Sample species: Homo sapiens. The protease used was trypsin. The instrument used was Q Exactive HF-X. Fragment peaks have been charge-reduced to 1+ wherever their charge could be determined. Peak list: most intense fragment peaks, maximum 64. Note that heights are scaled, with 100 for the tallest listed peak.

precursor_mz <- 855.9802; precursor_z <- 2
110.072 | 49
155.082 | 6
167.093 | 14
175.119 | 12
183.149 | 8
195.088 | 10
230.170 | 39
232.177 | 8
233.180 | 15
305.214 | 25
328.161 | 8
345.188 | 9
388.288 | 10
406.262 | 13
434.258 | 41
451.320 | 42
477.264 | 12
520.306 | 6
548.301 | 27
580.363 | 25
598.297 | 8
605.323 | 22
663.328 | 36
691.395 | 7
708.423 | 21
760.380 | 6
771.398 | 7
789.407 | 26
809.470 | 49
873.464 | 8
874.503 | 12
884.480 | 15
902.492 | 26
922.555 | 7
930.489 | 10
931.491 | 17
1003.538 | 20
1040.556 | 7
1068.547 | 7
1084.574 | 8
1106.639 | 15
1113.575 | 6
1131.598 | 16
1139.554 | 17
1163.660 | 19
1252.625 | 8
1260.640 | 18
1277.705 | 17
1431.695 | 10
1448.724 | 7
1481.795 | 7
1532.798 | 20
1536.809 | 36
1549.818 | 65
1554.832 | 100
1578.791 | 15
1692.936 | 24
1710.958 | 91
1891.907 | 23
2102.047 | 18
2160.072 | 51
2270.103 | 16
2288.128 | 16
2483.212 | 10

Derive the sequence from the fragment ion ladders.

Precursor m/z 855.9802, charge 2+, neutral mass 1709.946 Da.

The y ions, taken from the C-terminus, build up from water plus a proton (19.018):
y1 451.320: +432.302 = K(+304.21)
y2 580.363: +129.043 = E
y3 708.423: +128.060 = Q
y4 809.470: +101.047 = T
y5 922.555: +113.085 = L/I
y7 1106.639: +184.084 = possibly P + S
y8 1163.660: +57.021 = G
y9 1277.705: +114.045 = N
Final y -> MH+: 433.25 = E with the terminal +304.21

b fragments, read from the N-terminus, starting with one proton (1.007):
b1 434.258: +433.251 = E with the terminal +304.21
b2 548.301: +114.043 = N
b3 605.323: +57.022 = G
b5 789.407: +184.084 = possibly P + S
b6 902.492: +113.085 = L/I
b7 1003.538: +101.046 = T
b8 1131.598: +128.060 = Q
b9 1260.640: +129.042 = E
Spacing between the final b ion and MH+ minus water: 432.30 = K(+304.21)

These steps get as far as (+304.21)-ENG(184.084 Da)LTQEK(+304.21), leaving the gaps open. Leu and Ile weigh the same, so both are written L.

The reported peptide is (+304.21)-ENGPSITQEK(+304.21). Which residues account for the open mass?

184.084 = PS (calculated 184.085)
The whole peptide comes to 1709.945 Da, against 1709.946 measured.

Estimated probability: 0.99
Marked peaks: 451.320 = y1, 580.363 = y2, 708.423 = y3, 809.470 = y4, 922.555 = y5, 1106.639 = y7, 1163.660 = y8, 1277.705 = y9, 434.258 = b1, 548.301 = b2, 605.323 = b3, 789.407 = b5, 902.492 = b6, 1003.538 = b7, 1131.598 = b8, 1260.640 = b9, 691.395 = y3-NH3, 771.398 = b5-H2O, 884.480 = b6-H2O, 406.262 = a1, 520.306 = a2, 874.503 = a6, 1710.958 = precursor, 305.214 = tag ion